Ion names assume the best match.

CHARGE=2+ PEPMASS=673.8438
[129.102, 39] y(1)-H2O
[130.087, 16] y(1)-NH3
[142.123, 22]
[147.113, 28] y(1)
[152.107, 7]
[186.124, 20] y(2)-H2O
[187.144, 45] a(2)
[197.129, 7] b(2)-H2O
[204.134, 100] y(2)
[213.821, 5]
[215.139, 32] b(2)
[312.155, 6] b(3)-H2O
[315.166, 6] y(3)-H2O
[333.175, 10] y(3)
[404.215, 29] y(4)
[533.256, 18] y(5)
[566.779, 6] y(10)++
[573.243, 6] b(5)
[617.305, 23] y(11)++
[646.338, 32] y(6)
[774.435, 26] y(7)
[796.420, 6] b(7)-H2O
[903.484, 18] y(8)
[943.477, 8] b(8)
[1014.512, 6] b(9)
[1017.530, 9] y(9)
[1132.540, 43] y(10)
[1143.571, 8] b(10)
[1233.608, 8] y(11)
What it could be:
- LTDNEKLEAEGK, probability 0.99
Elemental formula: C56H95N15O23; Calculated mass: 1345.6725 Da; Precursor mass error: +0.4 ppm; Intensity explained: 94%; Bond coverage: 11 of 11; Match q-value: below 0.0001; Observed mass: 1345.673 Da

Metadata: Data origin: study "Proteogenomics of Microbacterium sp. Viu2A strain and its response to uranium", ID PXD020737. The origin of the sample is Microbacterium sp. Experimental condition: strain: Viu2A. The protease used was trypsin. The data come from Q Exactive HF.